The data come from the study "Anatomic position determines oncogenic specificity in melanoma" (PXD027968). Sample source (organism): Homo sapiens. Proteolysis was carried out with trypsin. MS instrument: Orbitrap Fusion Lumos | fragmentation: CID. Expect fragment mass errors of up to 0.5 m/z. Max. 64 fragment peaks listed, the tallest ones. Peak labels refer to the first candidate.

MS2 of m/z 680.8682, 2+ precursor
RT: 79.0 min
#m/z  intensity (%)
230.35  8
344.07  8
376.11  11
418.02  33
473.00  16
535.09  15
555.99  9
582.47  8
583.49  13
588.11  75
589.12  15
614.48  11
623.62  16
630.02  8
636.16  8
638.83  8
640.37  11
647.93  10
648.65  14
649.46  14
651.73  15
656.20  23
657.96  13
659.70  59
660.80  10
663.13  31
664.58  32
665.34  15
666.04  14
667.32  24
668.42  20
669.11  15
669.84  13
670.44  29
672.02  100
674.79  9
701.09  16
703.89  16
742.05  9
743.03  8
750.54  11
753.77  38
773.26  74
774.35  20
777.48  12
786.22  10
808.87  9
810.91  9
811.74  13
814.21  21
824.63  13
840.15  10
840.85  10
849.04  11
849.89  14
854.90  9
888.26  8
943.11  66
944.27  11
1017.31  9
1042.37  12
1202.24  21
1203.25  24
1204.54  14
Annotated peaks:
ion	m/z
b1	344.07
y4	418.02
b2	473.00
b3	588.11
b3 iso1	589.12
precursor-H2O^2+	672.02
b4	701.09
y7	773.26
y7 iso1	774.35
a5	786.22
b5	814.21
y8	888.26
y9	1017.31
b7	1042.37
What it could be:
* [TMT6plex]-NEDLLEVGSR - 99%
Formula: C54[13C]4H98N15[15N]O21
Theoretical neutral mass: 1359.7197 Da
Mass error: +1.6 ppm
Bond coverage: 7 of 9
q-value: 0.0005
Protein: 28S rRNA (cytosine-C(5))-methyltransferase (NSUN5, Q96P11)
Location: 118-127
Neutral mass: 1359.722 Da
Residues the ladder does not order: G8-R10